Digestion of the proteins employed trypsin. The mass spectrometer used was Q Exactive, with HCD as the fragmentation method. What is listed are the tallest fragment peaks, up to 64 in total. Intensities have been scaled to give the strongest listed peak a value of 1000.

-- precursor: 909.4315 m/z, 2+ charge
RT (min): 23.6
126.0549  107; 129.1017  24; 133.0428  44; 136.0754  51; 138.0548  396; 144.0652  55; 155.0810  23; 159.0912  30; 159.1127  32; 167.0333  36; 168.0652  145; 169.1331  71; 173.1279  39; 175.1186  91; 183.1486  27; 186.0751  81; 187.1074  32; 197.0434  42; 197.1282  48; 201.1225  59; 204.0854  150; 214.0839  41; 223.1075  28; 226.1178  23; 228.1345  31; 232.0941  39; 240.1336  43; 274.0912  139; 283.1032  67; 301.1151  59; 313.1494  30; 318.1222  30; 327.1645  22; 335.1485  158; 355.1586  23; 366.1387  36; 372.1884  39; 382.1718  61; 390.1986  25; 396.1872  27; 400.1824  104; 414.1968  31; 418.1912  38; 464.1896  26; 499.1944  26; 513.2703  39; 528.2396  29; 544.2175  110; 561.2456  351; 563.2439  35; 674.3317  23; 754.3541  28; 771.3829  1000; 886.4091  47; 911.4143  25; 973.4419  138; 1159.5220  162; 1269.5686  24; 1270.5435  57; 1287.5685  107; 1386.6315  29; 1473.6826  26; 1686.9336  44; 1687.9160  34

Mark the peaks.
y1 +R = 175.12, y2 +C(cam) = 335.15, y3 +E = 464.19, y4 +P = 561.25, y5 +L = 674.33, y6 +P = 771.38, y7 +D = 886.41, y8 +S = 973.44, y9 +W = 1159.52, y10 +Q = 1287.57, y11 +V = 1386.63, y12 +S = 1473.68, b2 +IS = 201.12, y2-NH3 = 318.12, y4-NH3 = 544.22, y6-NH3 = 754.35, y10-H2O = 1269.57, y10-NH3 = 1270.54, b3-H2O = 240.13, b4-H2O = 327.16, b5-H2O = 414.20, b6-H2O = 513.27, a2 = 173.13, internal-SV-CO = 159.11, internal-SV = 187.11, internal-SGS-H2O = 214.08, internal-VQ = 228.13, internal-SGS = 232.09, C(cam) immonium = 133.04, W immonium = 159.09

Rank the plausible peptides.
#1 ISGSSVQWSDPLPEC(cam)R	99%

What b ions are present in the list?
b2.

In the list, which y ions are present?
y1, y2, y3, y4, y5, y6, y7, y8, y9, y10, y11 and y12.

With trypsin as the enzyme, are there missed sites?
Zero missed sites.